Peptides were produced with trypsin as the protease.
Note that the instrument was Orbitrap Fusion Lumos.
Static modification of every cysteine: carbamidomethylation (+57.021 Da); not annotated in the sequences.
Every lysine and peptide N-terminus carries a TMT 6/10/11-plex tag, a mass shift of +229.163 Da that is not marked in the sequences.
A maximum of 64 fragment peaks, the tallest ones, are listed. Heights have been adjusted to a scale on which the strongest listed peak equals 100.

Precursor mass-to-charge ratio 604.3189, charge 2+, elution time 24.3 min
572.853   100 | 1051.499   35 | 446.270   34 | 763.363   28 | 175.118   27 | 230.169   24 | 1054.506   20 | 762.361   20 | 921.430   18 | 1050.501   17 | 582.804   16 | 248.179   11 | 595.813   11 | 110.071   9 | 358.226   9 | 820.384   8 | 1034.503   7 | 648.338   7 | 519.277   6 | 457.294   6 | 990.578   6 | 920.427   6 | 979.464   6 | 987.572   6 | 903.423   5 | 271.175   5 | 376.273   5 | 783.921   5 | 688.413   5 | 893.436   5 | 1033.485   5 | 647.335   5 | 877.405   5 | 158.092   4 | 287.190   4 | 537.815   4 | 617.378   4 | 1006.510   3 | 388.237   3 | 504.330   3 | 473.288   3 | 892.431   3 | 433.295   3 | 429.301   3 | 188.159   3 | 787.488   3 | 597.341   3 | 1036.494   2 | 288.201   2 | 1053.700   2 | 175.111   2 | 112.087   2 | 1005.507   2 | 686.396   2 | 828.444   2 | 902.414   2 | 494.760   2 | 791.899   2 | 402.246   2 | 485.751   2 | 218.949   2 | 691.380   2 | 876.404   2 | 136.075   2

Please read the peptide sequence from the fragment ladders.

Precursor (2+) at m/z 604.3189: neutral mass 1206.623 Da.

y series (read from the C-terminus; start 19.018, water plus a proton):
y1 175.118: +156.100 = R
y2 288.201: +113.083 = L/I
y4 446.270: +158.069 = possibly A + S, or G + T (order not shown)
The last y ion falls 761.36 short of MH+, which corresponds to a gap, not read here

In the b series, reading runs from the N-terminus and begins at a proton (1.007):
b1 287.190: +286.183 = G with the terminal +229.16
b2 388.237: +101.047 = T
b3 519.277: +131.040 = M
b4 647.335: +128.058 = Q
b5 762.361: +115.026 = D
b7 920.427: +158.066 = possibly A + S, or G + T (order not shown)
From the last b ion up to MH+ less water: 269.19 = possibly L/I + R (order not shown)

From these steps alone: GTMQD(158.066 Da)LR. Leu and Ile weigh the same, so both are written L.

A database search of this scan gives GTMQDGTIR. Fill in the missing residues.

GT weighs 158.069, for the gap of 158.066.
The peptide's calculated mass is 1206.623 Da.

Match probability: 0.99
Fragment ions: y4 at 446.27, y1 at 175.12, cleaved tag at 230.17, b5 at 762.36, b3 at 519.28, b7 at 920.43, y8-H2O at 903.42, y2-NH3 at 271.18, b4 at 647.34, y1-NH3 at 158.09, b1 at 287.19, b2 at 388.24, a7 at 892.43, y2 at 288.20, imm R-NH3 at 112.09, b7-H2O at 902.41